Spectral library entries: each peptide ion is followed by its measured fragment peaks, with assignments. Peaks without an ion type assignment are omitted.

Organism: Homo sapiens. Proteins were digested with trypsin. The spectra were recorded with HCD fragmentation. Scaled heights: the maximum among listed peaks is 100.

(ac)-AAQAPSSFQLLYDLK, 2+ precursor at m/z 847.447
101.070/23 [Q immonium]
120.081/26 [F immonium]
129.102/5 [y1-H2O+]
136.076/4 [Y immonium]
147.113/9 [y1+]
157.097/19 [a2+]
167.081/17 [b2-H2O+]
172.108/8 [int. AQ-CO]
185.091/24 [b2+]
200.103/10 [int. AQ]
260.197/9 [y2+]
271.141/4 [int. AQA]
285.156/7 [a3+]
295.142/7 [b3-H2O+]
313.150/79 [b3+]
366.181/6 [b4-H2O+]
367.162/4 [b4-NH3+]
375.225/5 [y3+]
384.188/17 [b4+]
538.280/13 [y4+]
651.374/12 [y5+]
655.852/21 [y11++]
1213.644/14 [y10+]
1310.695/100 [y11+]
1381.731/27 [y12+]
Reliability: secure

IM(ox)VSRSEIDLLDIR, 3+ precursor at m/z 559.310
102.055/4 [E immonium]
112.087/3 [R-NH3 immonium]
158.093/8 [y1-NH3+]
175.119/31 [y1+]
197.128/6 [b2-CH4SO+]
261.128/5 [b2+]
271.177/5 [y2-NH3+]
288.203/100 [y2+]
403.230/4 [y3+]
516.313/3 [y4+]
629.399/10 [y5+]
708.399/8 [y12++]
744.424/6 [y6+]
791.410/8 [a7+]
819.400/3 [b7+]
983.514/6 [b9-CH4SO+]
1047.508/4 [b9+]
Reliability: probable